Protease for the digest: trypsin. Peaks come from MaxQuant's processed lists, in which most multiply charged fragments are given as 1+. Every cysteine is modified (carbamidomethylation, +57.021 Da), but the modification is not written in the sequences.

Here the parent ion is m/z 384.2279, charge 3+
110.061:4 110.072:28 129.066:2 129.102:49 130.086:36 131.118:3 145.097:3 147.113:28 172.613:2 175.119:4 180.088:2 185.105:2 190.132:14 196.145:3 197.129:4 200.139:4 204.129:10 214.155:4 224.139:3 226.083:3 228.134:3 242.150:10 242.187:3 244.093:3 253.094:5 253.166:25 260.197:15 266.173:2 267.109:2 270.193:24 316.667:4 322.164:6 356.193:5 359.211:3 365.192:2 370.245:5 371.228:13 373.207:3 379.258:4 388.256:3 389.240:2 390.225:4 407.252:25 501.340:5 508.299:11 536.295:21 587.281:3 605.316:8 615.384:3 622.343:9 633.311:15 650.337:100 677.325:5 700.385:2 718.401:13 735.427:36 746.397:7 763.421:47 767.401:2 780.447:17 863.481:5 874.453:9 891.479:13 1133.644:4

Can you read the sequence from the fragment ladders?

The neutral mass calculated from the precursor m/z 384.2279 and charge 3+ is 1149.662 Da.

y ladder as read from the C-terminus, with water plus a proton (19.018) as the base:
y1 147.113: +128.095 = K
y2 260.197: +113.084 = L/I
y3 388.256: +128.059 = Q
y4 501.340: +113.084 = L/I
y5 615.384: +114.044 = N
MH+ exceeds the last y ion by 535.29, corresponding to a stretch that the mass alone does not identify

With a proton (1.007) as the starting point, the b ladder from the N-terminus reads:
b2 270.193: +269.186 = tentatively L/I + R, order unknown
b3 407.252: +137.059 = H
b4 536.295: +129.043 = E
b5 650.337: +114.042 = N
b6 763.421: +113.084 = L/I
b7 891.479: +128.058 = Q
Beyond the last b ion, up to the whole peptide (MH+, less water): 241.18 = tentatively K + L/I, order unknown

From these steps alone: <gap 269.186>HENLQLK. Each L may be isoleucine.

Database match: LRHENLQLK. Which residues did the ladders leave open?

The gap of 269.186 is LR, calculated 269.185.
The whole peptide comes to 1149.662 Da, against 1149.662 measured.

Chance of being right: 99%
Fragment assignments:
b5 650.337
y1-H2O 129.102
b6 763.421
y1-NH3 130.086
a6 735.427
y1 147.113
imm. H 110.072
b3 407.252
b2-NH3 253.166
b2 270.193
b4 536.295
b5-NH3 633.311
y2 260.197
y3-NH3 371.228
b7 891.479
a4 508.299
b3++ 204.129
internal-LQ 242.150
b7-NH3 874.453
a5 622.343
b6-NH3 746.397
y3-H2O 370.245
y7-H2O 863.481
y4 501.340
internal-NLQ 356.193
internal-NL-CO 200.139
a3 379.258
internal-LQ-CO 214.155
b5-H2O++ 316.667
b3-NH3 390.225
b6-H2O++ 373.207
y5 615.384
y3 388.256
internal-EN 244.093
y2-H2O 242.187
internal-EN-H2O 226.083
internal-NL 228.134
internal-HE 267.109
b3-H2O 389.240